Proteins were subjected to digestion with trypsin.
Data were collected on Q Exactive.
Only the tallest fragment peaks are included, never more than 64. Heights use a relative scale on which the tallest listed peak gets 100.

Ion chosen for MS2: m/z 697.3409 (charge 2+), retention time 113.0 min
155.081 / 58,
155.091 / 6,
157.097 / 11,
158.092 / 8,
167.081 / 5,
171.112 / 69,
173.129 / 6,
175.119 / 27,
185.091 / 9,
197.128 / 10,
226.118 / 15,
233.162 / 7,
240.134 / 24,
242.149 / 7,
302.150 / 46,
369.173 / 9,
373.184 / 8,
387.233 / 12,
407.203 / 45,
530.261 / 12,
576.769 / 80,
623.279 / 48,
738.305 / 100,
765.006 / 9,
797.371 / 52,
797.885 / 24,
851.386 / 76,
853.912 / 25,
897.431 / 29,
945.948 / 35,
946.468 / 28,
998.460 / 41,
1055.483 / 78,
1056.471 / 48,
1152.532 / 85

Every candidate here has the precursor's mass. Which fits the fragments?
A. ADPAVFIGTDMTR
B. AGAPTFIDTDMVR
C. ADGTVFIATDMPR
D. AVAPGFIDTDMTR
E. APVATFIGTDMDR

D
Matched ions (b and y): 3 for A, 1 for B, 1 for C, 11 for D and 2 for E.

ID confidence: firm, 99%
Explained peaks: y1 175.12; y3 407.20; y5 623.28; y6 738.31; y7 851.39; y8 998.46; y9 1055.48; y10 1152.53; y10^2+ 576.77; b2 171.11; b3 242.15; y1-17 158.09; int. PG 155.08; int. APG 226.12; int. PGF 302.15; int. APGF 373.18; int. PGFID 530.26